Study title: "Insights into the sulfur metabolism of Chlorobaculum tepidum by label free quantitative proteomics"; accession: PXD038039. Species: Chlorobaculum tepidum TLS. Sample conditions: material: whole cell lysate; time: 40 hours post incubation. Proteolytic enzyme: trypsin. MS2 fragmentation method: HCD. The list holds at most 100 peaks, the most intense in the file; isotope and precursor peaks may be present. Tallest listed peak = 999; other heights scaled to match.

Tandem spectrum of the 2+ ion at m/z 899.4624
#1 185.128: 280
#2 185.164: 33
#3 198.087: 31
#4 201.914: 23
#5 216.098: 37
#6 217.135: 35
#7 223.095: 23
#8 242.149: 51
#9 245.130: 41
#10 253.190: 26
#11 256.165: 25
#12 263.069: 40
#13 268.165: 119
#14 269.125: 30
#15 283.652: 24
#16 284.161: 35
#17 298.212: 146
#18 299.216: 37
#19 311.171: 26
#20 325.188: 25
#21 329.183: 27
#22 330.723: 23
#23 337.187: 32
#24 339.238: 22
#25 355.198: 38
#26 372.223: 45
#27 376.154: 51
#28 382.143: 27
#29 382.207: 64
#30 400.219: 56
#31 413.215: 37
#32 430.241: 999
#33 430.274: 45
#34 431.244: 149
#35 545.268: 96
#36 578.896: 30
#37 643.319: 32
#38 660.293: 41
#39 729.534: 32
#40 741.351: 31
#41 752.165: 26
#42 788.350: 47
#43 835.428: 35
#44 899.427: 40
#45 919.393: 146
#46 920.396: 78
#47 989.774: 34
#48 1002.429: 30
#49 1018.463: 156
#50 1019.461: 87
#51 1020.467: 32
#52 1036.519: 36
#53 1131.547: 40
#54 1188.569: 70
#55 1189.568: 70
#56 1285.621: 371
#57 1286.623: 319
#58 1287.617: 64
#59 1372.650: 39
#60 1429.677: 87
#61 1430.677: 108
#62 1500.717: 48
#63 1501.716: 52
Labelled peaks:
430.241	y4
545.268	y5
660.293	y6
788.350	y7
919.393	y8
1018.463	y9
1131.547	y10
1188.569	y11
1285.621	y12
643.319	y12^2
1372.650	y13
1429.677	y14
1500.717	y15
185.128	b2
298.212	b3
413.215	y4-NH3
198.087	int. AGS-H2O
216.098	int. AGS
242.149	int. LAG
268.165	int. PGI
329.183	int. LAGS
355.198	int. SPGI
299.216	b3+i
431.244	y4+i
920.396	y8+i
1019.461	y9+i
1020.467	y9+2i
1189.568	y11+i
1286.623	y12+i
1287.617	y12+2i
1430.677	y14+i
1501.716	y15+i
Leading candidate: ALLAGSPGIVMQDDPSAR
ID confidence: 0.99
Modifications: none; Chemical formula: C76H128N22O26S; Matched intensity: 79%; Bonds covered: 13 of 17; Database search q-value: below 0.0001; Taxon: Chlorobaculum tepidum; Observed mass: 1796.910 Da; Stretches of unproven order: A1-L2, P15-R18